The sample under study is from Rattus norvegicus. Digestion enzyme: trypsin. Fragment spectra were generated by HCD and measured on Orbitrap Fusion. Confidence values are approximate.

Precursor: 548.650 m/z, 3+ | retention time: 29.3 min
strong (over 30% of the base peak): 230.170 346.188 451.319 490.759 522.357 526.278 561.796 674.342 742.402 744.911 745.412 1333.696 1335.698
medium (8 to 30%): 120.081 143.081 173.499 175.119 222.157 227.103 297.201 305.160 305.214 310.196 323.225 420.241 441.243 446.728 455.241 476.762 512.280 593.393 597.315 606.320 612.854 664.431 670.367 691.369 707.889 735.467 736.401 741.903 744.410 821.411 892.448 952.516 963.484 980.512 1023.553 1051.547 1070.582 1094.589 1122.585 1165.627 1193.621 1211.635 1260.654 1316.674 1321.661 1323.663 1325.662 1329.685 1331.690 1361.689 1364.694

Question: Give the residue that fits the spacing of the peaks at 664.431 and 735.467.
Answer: A gap of 71.036 fits alanine (A), residue mass 71.037.

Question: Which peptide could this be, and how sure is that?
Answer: (+304.21)-DRDFAAAAAK(+304.21) - secure

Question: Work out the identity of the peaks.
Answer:
ion	m/z
imm F	120.081
y3++	297.201
whole tag	305.214
b3++	346.188
b1	420.241
b5-NH3++	446.728
y1	451.319
b5++	455.241
b6++	490.759
y2	522.357
b7++	526.278
b8++	561.796
y3	593.393
b9++	597.315
y9++	612.854
y4	664.431
b3-NH3	674.342
b3	691.369
y5	735.467
b4-NH3	821.411
b5-NH3	892.448
a6	952.516
b6-NH3	963.484
b6	980.512
a7	1023.553
b7	1051.547
a8	1094.589
b8	1122.585
a9	1165.627
b9	1193.621

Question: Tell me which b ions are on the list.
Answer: b1, b3, b5, b6, b7, b8 and b9.

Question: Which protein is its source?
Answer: Erythrocyte membrane protein band 4.1-like 3 (Epb41l3, A6KF70), residues 69 to 78 (not unique: other genes encoding it, 1).

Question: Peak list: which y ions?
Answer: y1, y2, y3, y4, y5 and y9.

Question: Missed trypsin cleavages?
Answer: 1 altogether: after R2.